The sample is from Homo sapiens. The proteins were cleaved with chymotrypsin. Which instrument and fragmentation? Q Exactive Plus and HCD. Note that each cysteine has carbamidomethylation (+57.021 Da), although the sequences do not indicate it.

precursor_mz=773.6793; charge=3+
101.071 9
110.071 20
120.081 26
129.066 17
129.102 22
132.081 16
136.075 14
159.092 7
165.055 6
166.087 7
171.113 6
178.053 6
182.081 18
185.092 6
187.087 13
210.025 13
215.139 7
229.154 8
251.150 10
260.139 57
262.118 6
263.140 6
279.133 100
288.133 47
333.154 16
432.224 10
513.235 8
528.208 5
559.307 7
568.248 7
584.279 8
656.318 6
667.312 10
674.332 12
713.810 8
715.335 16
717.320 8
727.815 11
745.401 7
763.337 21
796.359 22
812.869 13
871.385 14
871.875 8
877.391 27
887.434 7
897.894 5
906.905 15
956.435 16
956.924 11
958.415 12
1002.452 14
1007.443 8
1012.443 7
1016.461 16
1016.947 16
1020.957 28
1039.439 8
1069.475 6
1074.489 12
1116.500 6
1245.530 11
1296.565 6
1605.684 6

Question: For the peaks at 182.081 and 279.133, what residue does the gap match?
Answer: Observed 97.052, residue mass 97.053, matched to proline (P).

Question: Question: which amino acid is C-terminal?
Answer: It is tyrosine (Y).

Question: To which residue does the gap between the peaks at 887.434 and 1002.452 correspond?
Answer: The observed gap, 115.018, agrees with the residue mass of asparagine (N) with deamidation, 115.027.

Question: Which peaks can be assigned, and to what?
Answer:
y1 182.081
y2 279.133
y6 715.335
y9 1074.489
y18^2 1016.461
b2 288.133
b7 887.434
b8 1002.452
b10 1116.500
b11 1245.530
b15^2 871.385
b16^2 906.905
b17^2 956.435
b18^2 1020.957
b19^2 1069.475
y17-17^2 958.415
y18-18^2 1007.443
b16-18^2 897.894
b18-17^2 1012.443
a2 260.139
int(AV) 171.113
int(PDFHA) 568.248
Q immonium 101.071
H immonium 110.071
F immonium 120.081
Y immonium 136.075
W immonium 159.092

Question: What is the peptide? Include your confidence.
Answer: TWVERSQN[+0.9840]GGEPDFHAVEPY
Conf.: very high
Other contenders: none

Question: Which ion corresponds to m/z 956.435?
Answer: The identity of the m/z 956.435 peak is b17^2: the first 17 residues (TWVERSQNGGEPDFHAV), charge 2+.

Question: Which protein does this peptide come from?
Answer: Signal transducer and activator of transcription 1-alpha/beta (STAT1, P42224), residues 615 to 634.